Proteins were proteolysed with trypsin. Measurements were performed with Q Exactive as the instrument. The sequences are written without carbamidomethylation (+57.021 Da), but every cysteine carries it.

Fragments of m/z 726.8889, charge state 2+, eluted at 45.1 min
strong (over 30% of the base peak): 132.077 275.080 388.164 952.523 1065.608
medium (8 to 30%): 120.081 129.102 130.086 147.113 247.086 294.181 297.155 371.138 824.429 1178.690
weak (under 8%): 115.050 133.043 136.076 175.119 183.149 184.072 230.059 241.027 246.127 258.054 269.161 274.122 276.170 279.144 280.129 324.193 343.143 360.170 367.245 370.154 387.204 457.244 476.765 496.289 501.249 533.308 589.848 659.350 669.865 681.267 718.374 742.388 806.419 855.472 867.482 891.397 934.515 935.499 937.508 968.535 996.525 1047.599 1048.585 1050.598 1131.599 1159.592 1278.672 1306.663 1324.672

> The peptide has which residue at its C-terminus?
Residue: lysine (K).

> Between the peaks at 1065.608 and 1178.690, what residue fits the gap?
Measured gap 113.082 versus residue mass 113.084: a match to leucine or isoleucine (L/I).

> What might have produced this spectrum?
NCLLPLREYFK
Chance of being right: 0.99
Other possibilities: none

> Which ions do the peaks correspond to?
  275.080 b2
  952.523 y7
  388.164 b3
  1065.608 y8
  1178.690 y9
  147.113 y1
  294.181 y2
  130.086 y1-NH3
  120.081 imm F
  129.102 y1-H2O
  247.086 a2
  371.138 b3-NH3
  1159.592 b9
  935.499 y7-NH3
  136.076 imm Y
  258.054 b2-NH3
  1306.663 b10
  360.170 a3
  996.525 b8
  934.515 y7-H2O
  274.122 int CL
  501.249 b4
  246.127 int CL-CO
  1131.599 a9
  1278.672 a10
  457.244 y3
  476.765 y7++
  370.154 b3-H2O
  742.388 y5
  806.419 int PLREYF
  133.043 imm C(cam)
  669.865 y10++
  855.472 y6
  387.204 int CLL
  718.374 prec-NH3++
  1047.599 y8-H2O
  533.308 y8++
  1048.585 y8-NH3
  367.245 int PLR
  496.289 int PLRE
  968.535 a8
  659.350 int PLREY
  276.170 y2-H2O
  867.482 b7
  589.848 y9++